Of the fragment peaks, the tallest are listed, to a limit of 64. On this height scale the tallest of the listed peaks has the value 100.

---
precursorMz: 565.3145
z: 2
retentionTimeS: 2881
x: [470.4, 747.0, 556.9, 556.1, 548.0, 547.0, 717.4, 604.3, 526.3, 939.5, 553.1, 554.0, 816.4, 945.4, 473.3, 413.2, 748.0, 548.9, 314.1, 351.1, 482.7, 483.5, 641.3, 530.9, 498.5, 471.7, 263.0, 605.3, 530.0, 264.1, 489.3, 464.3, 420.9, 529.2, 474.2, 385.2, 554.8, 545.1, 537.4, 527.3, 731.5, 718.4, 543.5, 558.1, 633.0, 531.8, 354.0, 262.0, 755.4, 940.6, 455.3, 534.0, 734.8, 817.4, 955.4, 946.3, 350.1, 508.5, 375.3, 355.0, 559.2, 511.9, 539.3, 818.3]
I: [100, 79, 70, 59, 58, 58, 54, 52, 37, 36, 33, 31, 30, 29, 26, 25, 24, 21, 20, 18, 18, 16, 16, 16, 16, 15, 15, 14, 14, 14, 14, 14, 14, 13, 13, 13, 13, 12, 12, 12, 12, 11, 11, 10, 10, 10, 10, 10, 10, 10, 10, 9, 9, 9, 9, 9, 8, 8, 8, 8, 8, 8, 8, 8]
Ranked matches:
* ALEVLDNSIR (confidence 0.99)
Calculated monoisotopic mass: 1128.6139 Da; Error: +0.5 ppm; Share of listed intensity explained: 33%; Cleavages seen: 7 of 9; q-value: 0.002; Precursor neutral mass: 1128.614 Da; Peptide ends: one end was not made by the enzyme; Residues the ladder does not order: A1-L2, S8-I9
Labelled peaks: 314.1 (b3) | 375.3 (y3) | 385.2 (a4) | 413.2 (b4) | 473.3 (y8++) | 489.3 (y4) | 526.3 (b5) | 527.3 (b5 iso1) | 556.1 (precursor-H2O++) | 604.3 (y5) | 605.3 (y5 iso1) | 641.3 (b6) | 717.4 (y6) | 718.4 (y6 iso1) | 755.4 (b7) | 816.4 (y7) | 817.4 (y7 iso1) | 945.4 (y8) | 946.3 (y8 iso1) | 955.4 (b9)

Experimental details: The digesting enzyme was trypsin. Dissociation method: CID. Fragments were measured at unit resolution, so match them within 0.5 m/z.